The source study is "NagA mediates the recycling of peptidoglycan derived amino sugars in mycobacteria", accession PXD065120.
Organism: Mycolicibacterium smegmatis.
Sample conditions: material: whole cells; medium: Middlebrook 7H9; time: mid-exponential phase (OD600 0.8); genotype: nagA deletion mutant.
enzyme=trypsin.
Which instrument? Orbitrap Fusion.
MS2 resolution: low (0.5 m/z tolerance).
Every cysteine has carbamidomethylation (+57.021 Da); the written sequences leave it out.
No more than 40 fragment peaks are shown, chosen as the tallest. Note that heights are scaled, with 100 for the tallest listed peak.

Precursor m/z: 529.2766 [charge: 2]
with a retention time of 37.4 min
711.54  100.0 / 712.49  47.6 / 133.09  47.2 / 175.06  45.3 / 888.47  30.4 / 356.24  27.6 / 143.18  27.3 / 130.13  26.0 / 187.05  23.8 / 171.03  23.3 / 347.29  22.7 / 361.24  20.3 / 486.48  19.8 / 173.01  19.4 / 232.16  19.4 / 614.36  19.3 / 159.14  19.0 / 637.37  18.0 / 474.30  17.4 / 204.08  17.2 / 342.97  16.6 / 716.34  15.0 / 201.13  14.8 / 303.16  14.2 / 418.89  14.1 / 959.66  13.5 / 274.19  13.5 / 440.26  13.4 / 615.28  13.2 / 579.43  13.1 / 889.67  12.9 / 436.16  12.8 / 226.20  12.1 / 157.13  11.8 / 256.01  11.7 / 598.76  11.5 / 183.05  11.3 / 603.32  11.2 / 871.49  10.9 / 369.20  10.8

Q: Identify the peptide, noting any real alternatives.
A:
1) DACPQVLVR, very high, 99%

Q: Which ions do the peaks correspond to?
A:
y1 +R: 175.06
y2 +V: 274.19
y4 +VL: 486.48
y5 +Q: 614.36
y6 +P: 711.54
y6(2+): 356.24
y7 +C: 871.49
b2 +DA: 187.05
b3 +C: 347.29
y1-H2O: 157.13
y3-H2O: 369.20
a2: 159.14
y6 isotope: 712.49